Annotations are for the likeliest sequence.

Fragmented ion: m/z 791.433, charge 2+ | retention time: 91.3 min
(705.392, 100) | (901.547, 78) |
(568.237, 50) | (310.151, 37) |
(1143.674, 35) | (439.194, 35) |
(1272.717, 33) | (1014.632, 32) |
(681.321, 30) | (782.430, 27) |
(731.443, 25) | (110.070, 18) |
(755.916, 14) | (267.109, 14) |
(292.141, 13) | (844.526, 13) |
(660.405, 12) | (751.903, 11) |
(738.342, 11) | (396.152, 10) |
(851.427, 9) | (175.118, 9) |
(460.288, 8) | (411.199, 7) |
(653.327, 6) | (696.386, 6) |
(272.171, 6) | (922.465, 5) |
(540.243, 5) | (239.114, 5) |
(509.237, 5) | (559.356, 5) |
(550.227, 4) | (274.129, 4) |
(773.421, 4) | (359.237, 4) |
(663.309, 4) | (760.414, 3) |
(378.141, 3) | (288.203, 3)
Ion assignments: 175.12 [y1 +R], 288.20 [y2 +L], 359.24 [y3 +A], 460.29 [y4 +T], 559.36 [y5 +V], 660.41 [y6 +T], 731.44 [y7 +A], 844.53 [y8 +L], 901.55 [y9 +G], 1014.63 [y10 +I], 1143.67 [y11 +E], 1272.72 [y12 +E], 705.39 [y13²⁺ +H], 755.92 [y14²⁺ +T], 310.15 [b3 +ATH], 439.19 [b4 +E], 568.24 [b5 +E], 681.32 [b6 +I], 738.34 [b7 +G], 851.43 [b8 +L], 922.47 [b9 +A], 696.39 [y13-H2O²⁺], 292.14 [b3-H2O], 550.23 [b5-H2O], 663.31 [b6-H2O], 411.20 [a4], 540.24 [a5], 653.33 [a6], 782.43 [prec-H2O²⁺], 239.11 [int. TH], 267.11 [int. HE], 378.14 [int. HEE-H2O], 396.15 [int. HEE], 509.24 [int. HEEI], 110.07 [immonium H]
Match: ATHEEIGLATVTALR, 99%
Modified residues: none
Formula: C68H116N20O23
Cleavages seen: 14 of 14
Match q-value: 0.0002
From protein: Fructose-bisphosphate aldolase (HPBE_LOCUS19354, A0A3P8F538)
Protein positions: 222-236
Taxon: Heligmosomoides polygyrus
Neutral mass: 1580.851 Da
Stretches of unproven order: none

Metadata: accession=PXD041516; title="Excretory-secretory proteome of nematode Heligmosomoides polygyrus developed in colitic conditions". Species of origin: Heligmosomoides polygyrus bakeri. Experimental condition: material: excretory-secretory products; time: L4 stage (6 days post infection). The peptides result from digestion with trypsin. MS/MS acquired on LTQ Orbitrap Elite.